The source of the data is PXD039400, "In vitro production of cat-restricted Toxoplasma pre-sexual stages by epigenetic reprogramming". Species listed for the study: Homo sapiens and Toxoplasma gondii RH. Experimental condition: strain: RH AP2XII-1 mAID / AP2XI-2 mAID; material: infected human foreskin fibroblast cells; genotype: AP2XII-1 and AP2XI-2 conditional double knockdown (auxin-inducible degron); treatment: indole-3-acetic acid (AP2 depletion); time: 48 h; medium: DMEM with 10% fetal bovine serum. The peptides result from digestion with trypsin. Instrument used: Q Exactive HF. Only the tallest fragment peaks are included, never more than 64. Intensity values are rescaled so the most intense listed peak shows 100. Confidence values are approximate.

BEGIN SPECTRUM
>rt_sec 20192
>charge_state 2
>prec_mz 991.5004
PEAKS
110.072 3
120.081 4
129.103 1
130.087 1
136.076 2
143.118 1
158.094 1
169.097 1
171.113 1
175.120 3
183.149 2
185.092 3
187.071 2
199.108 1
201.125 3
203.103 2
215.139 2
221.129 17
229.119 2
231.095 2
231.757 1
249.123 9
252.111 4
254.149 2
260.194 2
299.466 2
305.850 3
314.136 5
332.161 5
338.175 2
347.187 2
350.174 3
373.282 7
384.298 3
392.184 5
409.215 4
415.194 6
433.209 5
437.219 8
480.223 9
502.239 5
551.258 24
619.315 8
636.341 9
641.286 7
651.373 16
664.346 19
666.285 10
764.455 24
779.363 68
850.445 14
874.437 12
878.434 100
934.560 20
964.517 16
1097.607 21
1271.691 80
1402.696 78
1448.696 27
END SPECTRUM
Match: TFTTEMSSYGLLYDLLK, 0.99
Theoretical neutral mass: 1980.9754 Da; Error: +5.5 ppm; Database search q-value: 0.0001; Source protein: Immune mapped protein 2 N-terminal domain-containing protein (BN1205_078940, B6KAN6)
Fragment annotation: imm F (120.081), y1-18 (129.103), y1-17 (130.087), imm Y (136.076), a2 (221.129), b2 (249.123), y2 (260.194), b3-18 (332.161), b3 (350.174), y3 (373.282), LYD internal (392.184), b4-18 (433.209), y11(2+) (636.341), y5 (651.373), y6 (764.455), y8 (934.560), y9 (1097.607), y11 (1271.691)